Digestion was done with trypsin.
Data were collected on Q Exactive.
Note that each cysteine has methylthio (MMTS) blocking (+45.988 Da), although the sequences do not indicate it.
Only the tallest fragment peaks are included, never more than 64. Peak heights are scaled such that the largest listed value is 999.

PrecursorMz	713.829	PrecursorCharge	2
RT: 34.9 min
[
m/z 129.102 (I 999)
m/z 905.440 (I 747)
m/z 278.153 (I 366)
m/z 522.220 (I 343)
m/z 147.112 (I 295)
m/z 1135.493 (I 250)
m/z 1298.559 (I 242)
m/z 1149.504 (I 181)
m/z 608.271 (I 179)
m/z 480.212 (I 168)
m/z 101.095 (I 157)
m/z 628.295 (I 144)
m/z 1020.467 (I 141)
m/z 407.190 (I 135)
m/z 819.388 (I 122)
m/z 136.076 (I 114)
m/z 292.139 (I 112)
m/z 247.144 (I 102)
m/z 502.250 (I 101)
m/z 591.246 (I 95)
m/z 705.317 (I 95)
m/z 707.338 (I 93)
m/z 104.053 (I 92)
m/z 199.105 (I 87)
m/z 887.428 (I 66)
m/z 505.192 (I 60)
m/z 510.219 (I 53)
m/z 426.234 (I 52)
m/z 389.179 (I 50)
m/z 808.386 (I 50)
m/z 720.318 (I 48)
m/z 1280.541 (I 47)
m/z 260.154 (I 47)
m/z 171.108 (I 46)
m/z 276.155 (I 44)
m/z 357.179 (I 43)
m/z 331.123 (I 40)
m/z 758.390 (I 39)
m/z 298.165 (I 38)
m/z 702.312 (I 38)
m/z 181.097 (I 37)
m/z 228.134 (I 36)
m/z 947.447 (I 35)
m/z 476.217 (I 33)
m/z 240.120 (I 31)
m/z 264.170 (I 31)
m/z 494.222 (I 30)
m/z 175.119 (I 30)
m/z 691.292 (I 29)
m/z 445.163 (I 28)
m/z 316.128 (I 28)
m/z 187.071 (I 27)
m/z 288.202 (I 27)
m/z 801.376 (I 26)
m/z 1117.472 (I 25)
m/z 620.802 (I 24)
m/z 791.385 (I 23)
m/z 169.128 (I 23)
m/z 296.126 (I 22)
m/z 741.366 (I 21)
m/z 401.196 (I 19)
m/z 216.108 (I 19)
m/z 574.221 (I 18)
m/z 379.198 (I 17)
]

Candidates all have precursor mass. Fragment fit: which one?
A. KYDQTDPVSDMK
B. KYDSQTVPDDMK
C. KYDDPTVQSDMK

Best fit: C
Series b and y, matched ions: 10 for A, 9 for B and 17 for C.

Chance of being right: 0.99
Peak labels: 129.102 [y1-H2O]; 905.440 [y8]; 278.153 [y2]; 522.220 [b4]; 147.112 [y1]; 1135.493 [y10]; 1298.559 [y11]; 1149.504 [b10]; 608.271 [y5]; 480.212 [y4]; 628.295 [int. PTVQSD]; 1020.467 [y9]; 407.190 [b3]; 819.388 [b7]; 136.076 [imm Y]; 591.246 [y5-NH3]; 705.317 [precursor-NH3^2+]; 707.338 [y6]; 104.053 [imm M]; 887.428 [y8-H2O]; 505.192 [b4-NH3]; 426.234 [int. PTVQ]; 389.179 [b3-H2O]; 808.386 [y7]; 720.318 [b6]; 1280.541 [b11]; 331.123 [int. QSD]; 702.312 [b6-H2O]; 228.134 [int. VQ]; 947.447 [b8]; 264.170 [a2]; 494.222 [a4]; 801.376 [b7-H2O]; 1117.472 [y10-H2O]; 401.196 [b7-H2O^2+]; 379.198 [a3]